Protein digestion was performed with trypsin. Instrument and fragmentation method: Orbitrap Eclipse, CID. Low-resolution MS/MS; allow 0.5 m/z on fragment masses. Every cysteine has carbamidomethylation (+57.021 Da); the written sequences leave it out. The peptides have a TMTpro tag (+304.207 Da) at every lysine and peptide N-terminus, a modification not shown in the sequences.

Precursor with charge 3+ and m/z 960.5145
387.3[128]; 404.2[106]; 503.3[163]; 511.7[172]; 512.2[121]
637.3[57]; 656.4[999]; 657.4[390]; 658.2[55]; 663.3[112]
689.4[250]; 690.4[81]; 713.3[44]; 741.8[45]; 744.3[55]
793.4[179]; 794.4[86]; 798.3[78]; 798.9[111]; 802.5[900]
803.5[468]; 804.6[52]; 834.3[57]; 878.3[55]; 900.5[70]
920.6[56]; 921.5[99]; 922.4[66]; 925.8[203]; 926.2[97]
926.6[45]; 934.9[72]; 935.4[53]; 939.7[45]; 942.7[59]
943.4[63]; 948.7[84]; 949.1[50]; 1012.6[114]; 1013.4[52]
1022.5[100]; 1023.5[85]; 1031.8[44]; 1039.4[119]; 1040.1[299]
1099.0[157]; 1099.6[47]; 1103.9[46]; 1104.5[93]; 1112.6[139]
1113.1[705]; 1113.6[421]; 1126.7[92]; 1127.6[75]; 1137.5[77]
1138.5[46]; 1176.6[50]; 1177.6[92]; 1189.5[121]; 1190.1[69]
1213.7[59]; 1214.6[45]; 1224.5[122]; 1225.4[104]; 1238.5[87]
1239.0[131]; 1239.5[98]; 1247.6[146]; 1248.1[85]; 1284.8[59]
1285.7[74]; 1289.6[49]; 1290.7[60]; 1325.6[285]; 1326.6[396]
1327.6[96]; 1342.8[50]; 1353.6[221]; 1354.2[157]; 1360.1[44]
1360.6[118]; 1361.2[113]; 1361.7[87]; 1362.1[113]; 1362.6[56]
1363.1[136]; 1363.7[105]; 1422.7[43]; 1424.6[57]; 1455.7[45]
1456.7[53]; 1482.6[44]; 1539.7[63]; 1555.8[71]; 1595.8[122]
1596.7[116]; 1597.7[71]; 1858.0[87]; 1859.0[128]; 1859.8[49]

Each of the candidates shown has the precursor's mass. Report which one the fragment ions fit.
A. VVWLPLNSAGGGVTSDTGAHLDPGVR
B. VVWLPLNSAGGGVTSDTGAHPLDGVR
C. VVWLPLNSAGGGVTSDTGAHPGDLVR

Chosen: C (VVWLPLNSAGGGVTSDTGAHPGDLVR). In terms of matched b and y ions, the counts are 31 for A, 31 for B and 33 for C.

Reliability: 0.99
Fragment ions:
- y3, 387.3
- y6, 656.4
- y7, 793.4
- y9, 921.5
- y10, 1022.5
- y10^2+, 511.7
- y11, 1137.5
- y12, 1224.5
- y13, 1325.6
- y13^2+, 663.3
- y14, 1424.6
- y14^2+, 713.3
- y15^2+, 741.8
- y17, 1595.8
- y17^2+, 798.3
- y20^2+, 934.9
- y22^2+, 1039.4
- b1, 404.2
- b2, 503.3
- b3, 689.4
- b4, 802.5
- b6, 1012.6
- b7, 1126.7
- b8, 1213.7
- b9, 1284.8
- b12, 1455.7
- b16, 1858.0
- b20^2+, 1113.1
- b23^2+, 1247.6
- b25^2+, 1353.6
- b16-H2O^2+, 920.6
- b22^2+ or y24^2+, 1189.5
- y6 13C, 657.4
- b3 13C, 690.4
- y7 13C, 794.4
- b4 13C, 803.5
- y9 13C, 922.4
- b6 13C, 1013.4
- b7 13C, 1127.6
- y11 13C, 1138.5
- b8 13C, 1214.6
- y12 13C, 1225.4
- y17 13C, 1596.7